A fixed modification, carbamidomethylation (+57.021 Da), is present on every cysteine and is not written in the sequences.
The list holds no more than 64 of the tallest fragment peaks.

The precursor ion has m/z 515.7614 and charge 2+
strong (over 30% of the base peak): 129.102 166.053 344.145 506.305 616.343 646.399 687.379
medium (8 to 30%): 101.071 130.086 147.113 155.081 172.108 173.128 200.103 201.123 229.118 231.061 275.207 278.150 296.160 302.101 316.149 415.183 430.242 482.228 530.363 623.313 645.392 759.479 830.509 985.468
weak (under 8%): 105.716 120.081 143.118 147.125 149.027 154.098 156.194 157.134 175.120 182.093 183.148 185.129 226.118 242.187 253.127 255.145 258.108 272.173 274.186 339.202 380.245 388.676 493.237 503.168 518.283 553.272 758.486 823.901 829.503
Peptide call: DDIAVSGTPR
P(correct): 99%
Other possibilities: n/a
Modified residues: none
Molecular formula: C42H71N13O17
Mass error: -0.8 ppm
Share of listed intensity explained: 26%
Backbone bonds with an ion: 6 of 9
Organism: Liquorilactobacillus hordei
Precursor neutral mass: 1029.508 Da
Fragment annotation: 175.120 = y1, 231.061 = b2, 255.145 = y2-NH3, 272.173 = y2, 316.149 = a3, 344.145 = b3, 415.183 = b4, 430.242 = y4, 616.343 = y6, 687.379 = y7

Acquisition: Sample details: organism: Liquorilactobacillus hordei; strain: TMW 1.1822; material: whole culture cells; treatment: none (single culture); time: 10 hour; medium: water kefir medium. Protease used: trypsin. Spectra were recorded on Q Exactive HF using HCD fragmentation.